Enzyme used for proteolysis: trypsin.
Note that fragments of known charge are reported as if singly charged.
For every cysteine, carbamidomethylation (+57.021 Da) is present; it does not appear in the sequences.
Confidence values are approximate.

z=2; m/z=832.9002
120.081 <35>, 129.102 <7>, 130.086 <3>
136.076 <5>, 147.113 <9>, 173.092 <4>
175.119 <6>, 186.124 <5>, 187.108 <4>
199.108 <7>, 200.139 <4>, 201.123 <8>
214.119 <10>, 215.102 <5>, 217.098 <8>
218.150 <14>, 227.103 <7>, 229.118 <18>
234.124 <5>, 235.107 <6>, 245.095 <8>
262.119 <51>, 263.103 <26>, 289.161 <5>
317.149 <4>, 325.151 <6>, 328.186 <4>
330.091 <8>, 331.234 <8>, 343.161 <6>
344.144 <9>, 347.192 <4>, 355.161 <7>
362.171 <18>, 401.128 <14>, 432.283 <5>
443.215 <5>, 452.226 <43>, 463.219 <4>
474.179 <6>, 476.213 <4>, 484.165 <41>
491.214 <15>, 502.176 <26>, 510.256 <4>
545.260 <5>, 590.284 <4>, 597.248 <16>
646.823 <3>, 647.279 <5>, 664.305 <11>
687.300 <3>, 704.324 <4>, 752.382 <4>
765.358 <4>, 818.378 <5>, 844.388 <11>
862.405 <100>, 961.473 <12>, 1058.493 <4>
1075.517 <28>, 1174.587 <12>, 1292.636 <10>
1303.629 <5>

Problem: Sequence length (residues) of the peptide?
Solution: It has 15 residues.

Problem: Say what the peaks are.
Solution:
immonium F: 120.081
immonium Y: 136.076
y1: 175.119
internal VN-CO: 186.124
internal DV-CO: 187.108
internal PT: 199.108
internal VE-CO: 201.123
internal VN: 214.119
internal DV: 215.102
internal VE: 229.118
a2: 235.107
b2-H2O: 245.095
b2: 263.103
y3: 289.161
internal EVN-H2O: 325.151
internal VEV: 328.186
internal EVN: 343.161
internal DVE: 344.144
b3: 362.171
internal DVEV: 443.215
y4: 452.226
a4: 463.219
b4: 491.214
b5: 590.284
y6-NH3: 647.279
y6: 664.305
b6-NH3: 687.300
b6: 704.324
y7: 765.358
y8-H2O: 844.388
y8: 862.405
y9: 961.473
y10-NH3: 1058.493
y10: 1075.517
y11: 1174.587
y12: 1303.629

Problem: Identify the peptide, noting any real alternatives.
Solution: FDVEVNVPTPDYGGR, very strong

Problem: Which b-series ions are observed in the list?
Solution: b2, b3, b4, b5 and b6.

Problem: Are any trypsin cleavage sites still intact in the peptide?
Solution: The peptide contains none.

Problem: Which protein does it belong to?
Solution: ATP-dependent zinc metalloprotease YME1L (LOC118279743, A0A9R0E2W7, Spodoptera frugiperda), residues 455 to 469; number of other genes with the same peptide: 1.